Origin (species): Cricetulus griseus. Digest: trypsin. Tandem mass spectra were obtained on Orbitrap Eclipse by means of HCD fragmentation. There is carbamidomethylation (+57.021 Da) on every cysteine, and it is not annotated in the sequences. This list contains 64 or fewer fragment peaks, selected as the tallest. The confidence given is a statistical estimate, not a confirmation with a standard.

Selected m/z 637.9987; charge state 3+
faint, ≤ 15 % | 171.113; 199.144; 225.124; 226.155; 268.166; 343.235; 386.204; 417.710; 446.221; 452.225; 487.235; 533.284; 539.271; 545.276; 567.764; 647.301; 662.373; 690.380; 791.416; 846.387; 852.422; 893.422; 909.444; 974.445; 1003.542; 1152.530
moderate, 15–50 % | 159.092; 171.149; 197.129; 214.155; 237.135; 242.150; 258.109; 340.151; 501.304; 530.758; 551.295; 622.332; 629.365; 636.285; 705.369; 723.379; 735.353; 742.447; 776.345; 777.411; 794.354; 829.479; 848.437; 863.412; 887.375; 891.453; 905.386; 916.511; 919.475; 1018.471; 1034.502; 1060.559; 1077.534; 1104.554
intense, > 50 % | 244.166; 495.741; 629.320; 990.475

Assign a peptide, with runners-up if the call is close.
VHQSVATEGSSSIQSAVPK
Estimated confidence: 0.99

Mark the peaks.
226.155 is y(2)-H2O | 237.135 is b(2) | 242.150 is y(5)-H2O++ | 244.166 is y(2) | 268.166 is int(AVP) | 343.235 is y(3) | 386.204 is int(QSVA) | 417.710 is b(8)-H2O++ | 446.221 is b(9)-H2O++ | 452.225 is b(4) | 501.304 is y(5) | 533.284 is b(5)-H2O | 551.295 is b(5) | 622.332 is b(6) | 629.365 is y(6) | 705.369 is b(7)-H2O | 723.379 is b(7) | 742.447 is y(7) | 829.479 is y(8) | 852.422 is b(8) | 909.444 is b(9) | 916.511 is y(9) | 1003.542 is y(10) | 1060.559 is y(11) | 1152.530 is b(12)-H2O

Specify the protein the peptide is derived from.
NADH dehydrogenase [ubiquinone] iron-sulfur protein 7, mitochondrial (Ndufs7, G3HF74), residues 30 to 48.

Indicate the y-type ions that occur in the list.
y2, y3, y5, y6, y7, y8, y9, y10 and y11.

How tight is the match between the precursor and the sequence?
Taking 637.9972 as the calculated m/z, the error equals +2.4 ppm.

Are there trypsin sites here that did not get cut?
Missed sites: 0.